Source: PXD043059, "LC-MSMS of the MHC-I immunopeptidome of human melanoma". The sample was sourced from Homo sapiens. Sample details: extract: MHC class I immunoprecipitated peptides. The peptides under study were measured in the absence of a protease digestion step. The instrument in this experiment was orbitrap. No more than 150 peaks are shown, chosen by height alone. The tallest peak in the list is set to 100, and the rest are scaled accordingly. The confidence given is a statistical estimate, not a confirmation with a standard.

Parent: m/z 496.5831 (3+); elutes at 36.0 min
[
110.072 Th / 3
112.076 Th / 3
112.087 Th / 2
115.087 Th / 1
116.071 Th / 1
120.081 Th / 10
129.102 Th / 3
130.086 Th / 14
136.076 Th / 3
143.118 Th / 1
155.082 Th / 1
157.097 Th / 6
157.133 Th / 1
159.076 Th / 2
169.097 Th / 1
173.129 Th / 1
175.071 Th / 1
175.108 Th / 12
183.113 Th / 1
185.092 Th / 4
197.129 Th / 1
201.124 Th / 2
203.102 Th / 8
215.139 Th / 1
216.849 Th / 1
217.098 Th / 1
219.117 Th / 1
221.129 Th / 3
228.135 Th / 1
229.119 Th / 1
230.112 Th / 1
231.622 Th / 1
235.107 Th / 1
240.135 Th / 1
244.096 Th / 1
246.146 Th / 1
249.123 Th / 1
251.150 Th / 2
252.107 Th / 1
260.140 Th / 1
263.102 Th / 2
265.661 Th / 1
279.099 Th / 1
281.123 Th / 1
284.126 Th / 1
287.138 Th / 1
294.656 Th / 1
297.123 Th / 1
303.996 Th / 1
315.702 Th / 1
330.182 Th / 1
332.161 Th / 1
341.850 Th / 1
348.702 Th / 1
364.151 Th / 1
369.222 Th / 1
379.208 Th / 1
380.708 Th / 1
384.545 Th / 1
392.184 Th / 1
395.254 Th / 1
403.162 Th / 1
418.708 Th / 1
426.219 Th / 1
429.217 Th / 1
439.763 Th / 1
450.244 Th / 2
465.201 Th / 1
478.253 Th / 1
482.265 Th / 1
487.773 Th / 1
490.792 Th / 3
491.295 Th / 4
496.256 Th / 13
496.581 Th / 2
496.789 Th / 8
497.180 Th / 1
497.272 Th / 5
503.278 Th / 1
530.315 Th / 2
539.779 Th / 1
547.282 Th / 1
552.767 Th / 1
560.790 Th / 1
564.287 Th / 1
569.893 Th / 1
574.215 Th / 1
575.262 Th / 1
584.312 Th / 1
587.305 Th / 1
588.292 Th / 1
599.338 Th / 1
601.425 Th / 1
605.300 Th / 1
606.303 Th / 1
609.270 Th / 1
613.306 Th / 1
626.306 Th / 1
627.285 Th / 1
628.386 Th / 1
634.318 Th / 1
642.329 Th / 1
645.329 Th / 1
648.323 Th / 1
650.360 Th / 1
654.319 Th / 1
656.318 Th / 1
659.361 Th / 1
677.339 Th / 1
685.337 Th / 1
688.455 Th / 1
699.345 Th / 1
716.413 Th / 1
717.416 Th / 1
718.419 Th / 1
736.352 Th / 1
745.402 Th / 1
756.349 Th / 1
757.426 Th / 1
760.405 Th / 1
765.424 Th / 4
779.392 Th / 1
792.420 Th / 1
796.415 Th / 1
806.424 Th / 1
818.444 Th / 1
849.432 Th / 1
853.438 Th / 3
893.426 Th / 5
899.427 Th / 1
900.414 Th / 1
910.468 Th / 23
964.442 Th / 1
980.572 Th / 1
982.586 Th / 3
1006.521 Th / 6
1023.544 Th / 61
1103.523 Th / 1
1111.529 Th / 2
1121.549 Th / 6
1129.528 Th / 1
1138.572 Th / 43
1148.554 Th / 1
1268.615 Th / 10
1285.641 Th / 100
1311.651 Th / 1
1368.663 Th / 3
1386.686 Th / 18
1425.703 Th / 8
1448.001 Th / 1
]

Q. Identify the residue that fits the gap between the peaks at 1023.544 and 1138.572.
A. Gap: 115.028 | Match: aspartate (D) | Residue mass: 115.027

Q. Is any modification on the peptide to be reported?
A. No modification to report.

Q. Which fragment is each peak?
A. imm(H) at 110.072, imm(R-NH3) at 112.087, imm(F) at 120.081, a2 at 175.108, b2-H2O at 185.092, int DL-CO at 201.124, b2 at 203.102, int TF-CO at 221.129, int LGG at 228.135, int DL at 229.119, int FD-CO at 235.107, int TF at 249.123, int GGH at 252.107, int FD at 263.102, y4(2+) at 265.661, y5(2+) at 330.182, b3-H2O at 332.161, int TFD at 364.151, y7-NH3(2+) at 418.708, y11(3+) at 429.217, b4 at 465.201, prec(3+) at 496.581, y4 at 530.315, y11-H2O(2+) at 634.318, y5-NH3 at 642.329, y5 at 659.361, y12-NH3(2+) at 685.337, y6-NH3 at 779.392, y6 at 796.415, y7 at 853.438, y8-NH3 at 893.426, y8 at 910.468, y9-NH3 at 1006.521, y9 at 1023.544, y10-NH3 at 1121.549, y10 at 1138.572, y11-NH3 at 1268.615, y11 at 1285.641, y12 at 1386.686

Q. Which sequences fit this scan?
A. TTFDLGGHEQARR
How sure: high, 99%